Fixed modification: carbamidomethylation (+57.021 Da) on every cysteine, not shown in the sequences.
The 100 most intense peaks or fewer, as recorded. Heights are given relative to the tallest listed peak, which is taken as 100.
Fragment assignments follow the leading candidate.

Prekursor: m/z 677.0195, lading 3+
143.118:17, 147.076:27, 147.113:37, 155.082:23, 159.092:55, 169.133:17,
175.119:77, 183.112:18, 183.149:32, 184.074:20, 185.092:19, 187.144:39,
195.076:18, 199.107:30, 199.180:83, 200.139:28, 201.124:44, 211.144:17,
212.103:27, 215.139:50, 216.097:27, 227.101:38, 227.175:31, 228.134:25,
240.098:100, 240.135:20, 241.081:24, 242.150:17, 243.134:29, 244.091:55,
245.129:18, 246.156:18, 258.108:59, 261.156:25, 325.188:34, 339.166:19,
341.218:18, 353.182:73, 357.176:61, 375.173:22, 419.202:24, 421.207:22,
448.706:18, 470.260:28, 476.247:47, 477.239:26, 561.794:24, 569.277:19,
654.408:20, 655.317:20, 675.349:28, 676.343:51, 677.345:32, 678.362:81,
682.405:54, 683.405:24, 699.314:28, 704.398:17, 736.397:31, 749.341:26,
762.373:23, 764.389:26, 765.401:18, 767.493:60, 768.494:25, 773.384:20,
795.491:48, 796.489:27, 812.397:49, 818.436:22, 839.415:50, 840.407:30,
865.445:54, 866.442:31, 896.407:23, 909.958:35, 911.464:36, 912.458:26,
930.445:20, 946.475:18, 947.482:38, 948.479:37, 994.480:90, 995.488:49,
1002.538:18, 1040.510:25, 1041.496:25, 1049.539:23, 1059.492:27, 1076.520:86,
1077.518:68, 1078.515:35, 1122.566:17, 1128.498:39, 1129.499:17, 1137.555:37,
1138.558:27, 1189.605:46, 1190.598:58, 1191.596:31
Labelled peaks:
mz,ion
240.098,b2-H2O
1076.520,y9
353.182,b3-H2O
1077.518,y9 13C
357.176,internal-IEN
258.108,b2
1190.598,y10 13C
476.247,y4
1189.605,y10
947.482,y8
147.113,y1
948.479,y8 13C
1078.515,y9 13C2
1191.596,y10 13C2
470.260,internal-LIEN
1059.492,y9-NH3
764.389,y13-H2O²⁺
261.156,y2
241.081,b2-NH3
818.436,y7
773.384,y13²⁺
930.445,y8-NH3
339.166,internal-IEN-H2O
341.218,internal-NLI
Peptide candidates: {"EQLIENLIEEDKVSQNK": 0.99}
PTMs: none | Elemental formula: C86H145N23O33 | Precursor neutral mass: 2028.037 Da | Order not fixed by the main ion series: E1-Q2, E5-L7, D11-V13, S14-Q15

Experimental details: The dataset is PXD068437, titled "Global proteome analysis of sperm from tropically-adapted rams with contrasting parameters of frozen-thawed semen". Sample: Ovis aries. Washed sperm lysed in urea buffer, acetone-precipitated, reduced with DTT, alkylated with iodoacetamide, trypsin digested, C18 desalted; nano-UHPLC C18 with 170 min gradient, Q Exactive Plus, positive-mode DDA top-20 HCD, technical duplicates. Conditions of this sample: strain: hair sheep. The proteins underwent trypsin digestion. Measurements were performed with Q Exactive Plus as the instrument.